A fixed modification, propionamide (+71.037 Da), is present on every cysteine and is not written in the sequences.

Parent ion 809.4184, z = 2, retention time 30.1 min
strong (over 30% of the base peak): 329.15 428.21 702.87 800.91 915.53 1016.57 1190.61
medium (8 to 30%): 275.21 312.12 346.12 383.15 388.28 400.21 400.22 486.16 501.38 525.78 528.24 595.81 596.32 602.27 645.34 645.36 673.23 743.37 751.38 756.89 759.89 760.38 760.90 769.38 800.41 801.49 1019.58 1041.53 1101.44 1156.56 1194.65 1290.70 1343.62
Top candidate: VNDVCTNGQDLIKK (very high, 99%)
Modified residues: only the fixed ones
Elemental formula: C67H116N20O24S
Monoisotopic mass: 1616.8192 Da
Mass error: +1.9 ppm
Bond coverage: 9 of 13
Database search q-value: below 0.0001
Protein: Spectrin alpha chain, non-erythrocytic 1 (SPTAN1, Q13813)
Observed mass: 1616.822 Da
Order taken from the database: G8-D10
Marked peaks: y10 1190.61; b3 329.15; b4 428.21; precursor-17^2+ 800.91; y12^2+ 702.87; y9 1016.57; y8 915.53; y7 801.49; y11^2+ 645.34; a4 400.22; precursor-18^2+ 800.41; y13^2+ iso1 760.38; b5 602.27; y13^2+ 759.89; b3-17 312.12; y4 501.38; y2 275.21; y10^2+ 595.81; y13-17^2+ 751.38; b12 1343.62

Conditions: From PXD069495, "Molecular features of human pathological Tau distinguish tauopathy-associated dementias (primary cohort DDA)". The sample analysed here came from Homo sapiens. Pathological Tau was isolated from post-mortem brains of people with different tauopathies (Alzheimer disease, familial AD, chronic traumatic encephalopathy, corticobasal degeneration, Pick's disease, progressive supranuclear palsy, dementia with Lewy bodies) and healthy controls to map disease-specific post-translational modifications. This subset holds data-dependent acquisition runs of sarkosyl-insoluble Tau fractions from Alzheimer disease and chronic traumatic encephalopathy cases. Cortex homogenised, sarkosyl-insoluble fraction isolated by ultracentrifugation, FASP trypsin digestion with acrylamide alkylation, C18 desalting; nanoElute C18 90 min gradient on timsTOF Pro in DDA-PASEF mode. The sample: material: cerebral cortex; clinical group: Alzheimer disease; extract: sarkosyl-insoluble fraction. The enzyme used for digestion was trypsin. Note that the instrument was timsTOF Pro.